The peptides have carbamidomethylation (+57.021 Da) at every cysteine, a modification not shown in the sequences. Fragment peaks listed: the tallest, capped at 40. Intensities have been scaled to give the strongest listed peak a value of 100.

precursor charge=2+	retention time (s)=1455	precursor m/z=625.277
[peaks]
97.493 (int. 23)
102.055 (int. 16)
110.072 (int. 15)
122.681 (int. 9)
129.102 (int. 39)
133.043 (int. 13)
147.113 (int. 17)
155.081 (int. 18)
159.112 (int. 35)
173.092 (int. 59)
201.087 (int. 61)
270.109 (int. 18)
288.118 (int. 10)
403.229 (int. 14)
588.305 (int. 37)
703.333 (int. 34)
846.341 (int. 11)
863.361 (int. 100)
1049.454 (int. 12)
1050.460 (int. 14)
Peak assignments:
m/z 147.113: y1 +K
m/z 403.229: y4 +AGQ
m/z 588.305: y6 +GQ
m/z 703.333: y7 +D
m/z 863.361: y8 +C
m/z 1049.454: y10 +SV
m/z 201.087: b2 +AE
m/z 288.118: b3 +S
m/z 129.102: y1-18
m/z 846.341: y8-17
m/z 270.109: b3-18
m/z 173.092: a2
m/z 102.055: immonium E
m/z 133.043: immonium C(cam)
m/z 1050.460: y10 13C
Putative peptide: AESVCDGQAGQK
ID confidence: 0.99
Calculated monoisotopic mass: 1248.5405 Da
Explained intensity: 82%
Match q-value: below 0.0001
Stretches of unproven order: A1-E2, G7-Q8, A9-Q11

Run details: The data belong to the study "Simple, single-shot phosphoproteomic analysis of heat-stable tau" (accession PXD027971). Species listed for the study: Macaca mulatta and Rattus norvegicus. Recorded for this sample: material: dorsolateral prefrontal cortex; time: 28.6 years of age; age group: aged; extract: heat-stable fraction, total lysate (unenriched). Protein cleavage by trypsin. Instrument: Q Exactive.